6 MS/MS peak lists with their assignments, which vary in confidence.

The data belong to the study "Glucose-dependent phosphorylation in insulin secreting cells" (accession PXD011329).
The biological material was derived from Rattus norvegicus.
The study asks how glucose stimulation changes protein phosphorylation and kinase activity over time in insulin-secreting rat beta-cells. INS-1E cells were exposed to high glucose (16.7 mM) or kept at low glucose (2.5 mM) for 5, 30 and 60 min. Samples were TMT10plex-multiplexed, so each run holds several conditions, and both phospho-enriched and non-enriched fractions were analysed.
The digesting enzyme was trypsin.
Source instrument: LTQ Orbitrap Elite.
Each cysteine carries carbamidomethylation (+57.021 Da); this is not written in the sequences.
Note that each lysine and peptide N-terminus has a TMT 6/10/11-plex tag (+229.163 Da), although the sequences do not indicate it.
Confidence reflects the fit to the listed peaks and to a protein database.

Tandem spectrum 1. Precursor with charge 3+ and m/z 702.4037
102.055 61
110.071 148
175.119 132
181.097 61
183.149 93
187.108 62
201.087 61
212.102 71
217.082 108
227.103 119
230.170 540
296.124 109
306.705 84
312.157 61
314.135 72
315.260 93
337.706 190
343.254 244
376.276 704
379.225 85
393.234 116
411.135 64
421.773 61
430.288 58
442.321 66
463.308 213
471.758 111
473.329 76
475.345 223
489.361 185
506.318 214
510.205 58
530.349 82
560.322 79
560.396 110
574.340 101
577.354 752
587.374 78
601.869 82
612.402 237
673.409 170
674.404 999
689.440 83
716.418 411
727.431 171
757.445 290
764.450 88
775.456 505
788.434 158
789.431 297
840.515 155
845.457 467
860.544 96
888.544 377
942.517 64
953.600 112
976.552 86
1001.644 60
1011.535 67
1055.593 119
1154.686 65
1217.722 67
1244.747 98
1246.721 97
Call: YIAPTILTDVDPNSK
Confidence: firm, 99%
Fragment assignments:
- 212.102: int. PN
- 217.082: int. TD
- 230.170: cleaved tag
- 312.157: int. VDP
- 337.706: y4++
- 376.276: y1
- 393.234: b1
- 463.308: y2
- 506.318: b2
- 560.322: y3-NH3
- 577.354: b3
- 674.404: b4
- 757.445: b5-H2O
- 775.456: b5
- 789.431: y5
- 860.544: a6
- 888.544: b6

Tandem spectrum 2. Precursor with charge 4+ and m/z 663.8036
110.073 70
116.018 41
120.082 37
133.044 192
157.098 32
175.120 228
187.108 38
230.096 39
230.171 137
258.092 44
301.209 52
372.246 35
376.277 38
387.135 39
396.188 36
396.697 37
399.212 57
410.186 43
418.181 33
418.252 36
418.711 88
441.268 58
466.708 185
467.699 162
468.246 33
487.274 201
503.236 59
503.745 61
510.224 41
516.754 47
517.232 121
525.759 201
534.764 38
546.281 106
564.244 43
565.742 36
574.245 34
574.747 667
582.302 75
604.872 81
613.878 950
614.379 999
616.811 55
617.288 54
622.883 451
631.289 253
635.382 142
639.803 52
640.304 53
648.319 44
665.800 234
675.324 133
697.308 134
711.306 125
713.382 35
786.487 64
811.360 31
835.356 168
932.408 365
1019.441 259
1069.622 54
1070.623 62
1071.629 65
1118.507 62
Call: STS(+79.97)PHDVDLCLVSPCEFSHR
Confidence: good, 95%
Fragment assignments:
- 110.073: imm. H
- 120.082: imm. F
- 133.044: imm. C(cam)
- 175.120: y1
- 187.108: int. VS
- 230.096: int. PC-CO
- 230.171: cleaved tag
- 258.092: int. PC
- 387.135: int. PCE
- 399.212: y3
- 410.186: b5++
- 418.181: y6++
- 418.252: b2
- 418.711: b6-H3PO4++
- 466.708: y7++
- 467.699: b6++
- 468.246: b7-H3PO4++
- 487.274: b3-H3PO4
- 510.224: y8++
- 517.232: b7++
- 525.759: b8-H3PO4++
- 546.281: y4
- 564.244: int. PHDVD
- 565.742: b8-H2O++
- 574.747: b8++
- 582.302: b9-H3PO4++
- 631.289: b9++
- 675.324: y5
- 711.306: b10++
- 835.356: y6
- 932.408: y7
- 1019.441: y8
- 1118.507: y9

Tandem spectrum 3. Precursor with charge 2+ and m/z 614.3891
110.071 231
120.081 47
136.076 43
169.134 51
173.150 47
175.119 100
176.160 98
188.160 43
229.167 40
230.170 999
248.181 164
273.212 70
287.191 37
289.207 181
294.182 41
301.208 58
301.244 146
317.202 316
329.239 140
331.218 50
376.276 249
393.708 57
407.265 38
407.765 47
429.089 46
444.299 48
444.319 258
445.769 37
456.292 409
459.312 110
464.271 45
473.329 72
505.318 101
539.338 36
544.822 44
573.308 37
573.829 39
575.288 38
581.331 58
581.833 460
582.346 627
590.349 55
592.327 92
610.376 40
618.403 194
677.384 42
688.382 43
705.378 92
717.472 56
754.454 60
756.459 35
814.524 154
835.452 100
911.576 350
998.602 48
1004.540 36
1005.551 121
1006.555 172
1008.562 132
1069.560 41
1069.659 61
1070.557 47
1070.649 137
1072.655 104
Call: SPPVLEK
Confidence: firm, 99%
Fragment assignments:
- 230.170: cleaved tag
- 289.207: a1
- 294.182: int. PPV
- 317.202: b1
- 376.276: y1
- 407.265: int. PPVL
- 407.765: y5++
- 456.292: y6++
- 505.318: y2
- 610.376: b4
- 618.403: y3
- 717.472: y4
- 814.524: y5
- 911.576: y6

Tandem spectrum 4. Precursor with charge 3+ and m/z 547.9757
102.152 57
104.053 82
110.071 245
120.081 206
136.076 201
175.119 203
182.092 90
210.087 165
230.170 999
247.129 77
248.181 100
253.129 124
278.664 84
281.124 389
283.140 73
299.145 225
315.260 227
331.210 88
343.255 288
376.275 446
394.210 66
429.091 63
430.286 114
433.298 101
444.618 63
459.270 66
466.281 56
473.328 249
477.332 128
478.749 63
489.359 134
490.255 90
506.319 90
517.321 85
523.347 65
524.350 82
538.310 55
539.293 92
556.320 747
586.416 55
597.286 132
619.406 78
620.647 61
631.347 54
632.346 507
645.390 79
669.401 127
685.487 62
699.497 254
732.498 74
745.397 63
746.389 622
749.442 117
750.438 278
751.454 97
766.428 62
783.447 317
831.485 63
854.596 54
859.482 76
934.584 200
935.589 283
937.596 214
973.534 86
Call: SLSDNINLPQGVR
Confidence: firm, 98%
Fragment assignments:
- 175.119: y1
- 230.170: cleaved tag
- 278.664: y5++
- 283.140: int. PQG
- 331.210: y3
- 430.286: b2
- 459.270: y4
- 517.321: b3
- 539.293: y5-NH3
- 556.320: y5
- 632.346: b4
- 669.401: y6
- 746.389: b5
- 766.428: y7-NH3
- 783.447: y7
- 859.482: b6

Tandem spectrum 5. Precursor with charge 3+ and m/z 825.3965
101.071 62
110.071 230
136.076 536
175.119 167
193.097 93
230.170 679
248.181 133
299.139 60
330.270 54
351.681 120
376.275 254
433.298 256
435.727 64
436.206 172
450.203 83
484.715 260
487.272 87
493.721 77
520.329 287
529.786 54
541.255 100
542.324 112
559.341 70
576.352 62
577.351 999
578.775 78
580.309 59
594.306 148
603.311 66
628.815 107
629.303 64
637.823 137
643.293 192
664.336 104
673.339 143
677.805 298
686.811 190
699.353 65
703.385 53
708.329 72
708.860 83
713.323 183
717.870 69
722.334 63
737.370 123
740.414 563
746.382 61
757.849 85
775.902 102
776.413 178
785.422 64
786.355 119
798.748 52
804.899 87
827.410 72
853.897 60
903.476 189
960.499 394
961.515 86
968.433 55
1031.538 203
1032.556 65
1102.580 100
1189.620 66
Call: RSS(+79.97)CVSLGESAAGYYGSGK
Confidence: tentative, 55%
Also possible: RS(+79.97)SCVSLGESAAGYYGSGK - tentative, 40%
Localization is not certain.
Fragment assignments for the leading candidate:
- 136.076: imm. Y
- 230.170: cleaved tag
- 351.681: b4-H3PO4++
- 376.275: y1
- 433.298: y2
- 450.203: b5++
- 484.715: b6-H2O++
- 493.721: b6++
- 520.329: y3
- 529.786: b8-H3PO4++
- 541.255: b7-H2O++
- 542.324: b3-H3PO4
- 559.341: y4-H2O
- 577.351: y4
- 578.775: b8++
- 594.306: b9-H3PO4++
- 637.823: b10-H3PO4++
- 643.293: b9++
- 673.339: b11-H3PO4++
- 677.805: b10-H2O++
- 686.811: b10++
- 708.860: b12-H3PO4++
- 713.323: b11-H2O++
- 722.334: b11++
- 737.370: b13-H3PO4++
- 740.414: y5
- 757.849: b12++
- 786.355: b13++
- 903.476: y6
- 960.499: y7
- 968.433: b6-H2O
- 1031.538: y8
- 1102.580: y9

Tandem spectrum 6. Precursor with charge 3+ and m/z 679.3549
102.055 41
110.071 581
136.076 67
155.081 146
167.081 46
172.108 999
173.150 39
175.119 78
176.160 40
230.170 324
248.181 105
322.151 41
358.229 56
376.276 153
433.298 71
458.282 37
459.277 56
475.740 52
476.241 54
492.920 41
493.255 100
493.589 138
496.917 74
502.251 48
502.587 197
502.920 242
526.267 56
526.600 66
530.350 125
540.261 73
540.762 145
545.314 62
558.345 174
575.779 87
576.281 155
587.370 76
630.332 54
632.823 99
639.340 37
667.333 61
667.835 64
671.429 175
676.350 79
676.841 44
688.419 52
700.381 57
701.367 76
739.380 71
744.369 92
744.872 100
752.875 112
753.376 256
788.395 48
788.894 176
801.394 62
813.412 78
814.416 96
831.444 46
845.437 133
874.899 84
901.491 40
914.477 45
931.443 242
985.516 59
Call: GPSQDSLAVS(+79.97)PTGPGK
Confidence: good, 90%
Fragment assignments:
- 230.170: cleaved tag
- 376.276: y1
- 433.298: y2
- 530.350: y3
- 587.370: y4
- 688.419: y5
- 801.394: b6
- 914.477: b7
- 985.516: b8